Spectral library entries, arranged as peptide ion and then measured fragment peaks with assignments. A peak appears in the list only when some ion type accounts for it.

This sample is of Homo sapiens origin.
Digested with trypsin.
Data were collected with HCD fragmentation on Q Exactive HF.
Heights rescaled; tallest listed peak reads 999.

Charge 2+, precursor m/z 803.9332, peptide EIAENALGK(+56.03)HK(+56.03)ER
175.12	164	y1
201.09	171	int AE
215.14	488	a2
225.12	65	b2-H2O
243.13	182	b2
244.09	51	int EN
296.16	117	b3-H2O
304.16	135	y2
314.17	114	b3
315.13	180	int AEN
386.17	102	int AENA
433.74	65	y6++
488.28	199	y3
490.29	55	y7++
525.81	66	y8++
539.25	57	b5-H2O
582.83	139	y9++
610.28	170	b6-H2O
611.27	97	b6-NH3
625.34	417	y4
628.29	98	b6
638.34	65	y10-H2O++
647.35	128	y10++
674.36	73	y11-NH3++
682.87	311	y11++
794.93	356	parent-H2O++
795.43	386	parent-NH3++
809.46	151	y5
866.49	999	y6
979.57	580	y7
1050.61	298	y8
1164.65	380	y9
1293.70	170	y10
1347.71	57	y11-NH3
1364.74	248	y11
P(correct): 90%